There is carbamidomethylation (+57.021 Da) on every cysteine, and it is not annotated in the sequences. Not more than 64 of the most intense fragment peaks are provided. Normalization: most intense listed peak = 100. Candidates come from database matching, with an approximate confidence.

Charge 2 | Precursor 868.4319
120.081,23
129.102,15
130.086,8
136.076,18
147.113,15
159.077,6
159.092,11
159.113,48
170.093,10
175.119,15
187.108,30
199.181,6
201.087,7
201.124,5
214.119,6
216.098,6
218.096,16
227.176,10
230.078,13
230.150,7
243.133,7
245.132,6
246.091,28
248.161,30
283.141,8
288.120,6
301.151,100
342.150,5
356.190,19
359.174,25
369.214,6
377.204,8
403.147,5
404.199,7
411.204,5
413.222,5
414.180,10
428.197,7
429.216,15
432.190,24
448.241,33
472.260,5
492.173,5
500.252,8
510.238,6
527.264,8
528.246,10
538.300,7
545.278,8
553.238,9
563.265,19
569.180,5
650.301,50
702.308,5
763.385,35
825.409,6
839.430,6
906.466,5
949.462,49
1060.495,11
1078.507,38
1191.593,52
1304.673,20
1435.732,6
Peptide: SVNMLLEWLSDAETK
Match probability: 99%
Modifications: none; Chemical formula: C76H122N18O26S; Calculated mass: 1734.8498 Da; Precursor error: -0.3 ppm; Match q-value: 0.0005; Order taken from the database: S1-V2
Fragment ions: y1-H2O at 129.102, y1-NH3 at 130.086, y1 at 147.113, imm. W at 159.092, a2 at 159.113, b2 at 187.108, internal LL-CO at 199.181, internal AE at 201.087, internal LS at 201.124, internal VN at 214.119, internal NM-CO at 218.096, internal LL at 227.176, y2-H2O at 230.150, internal LE at 243.133, internal ML at 245.132, internal NM at 246.091, y2 at 248.161, b3-H2O at 283.141, b3 at 301.151, internal NML at 359.174, y3 at 377.204, internal SDAE at 403.147, a4 at 404.199, internal LEW-H2O at 411.204, b4-H2O at 414.180, internal LEW at 429.216, b4 at 432.190, y4 at 448.241, internal NMLL at 472.260, b5-H2O at 527.264, b5-NH3 at 528.246, b5 at 545.278, y5 at 563.265, y6 at 650.301, y7 at 763.385, y8 at 949.462, y9-H2O at 1060.495, y9 at 1078.507, y10 at 1191.593, y11 at 1304.673

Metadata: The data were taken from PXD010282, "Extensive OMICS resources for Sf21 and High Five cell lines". The study covers Spodoptera frugiperda and Trichoplusia ni. The protease used was trypsin. Multiply charged fragments may be listed at their singly charged m/z, since the data were charge-deconvoluted.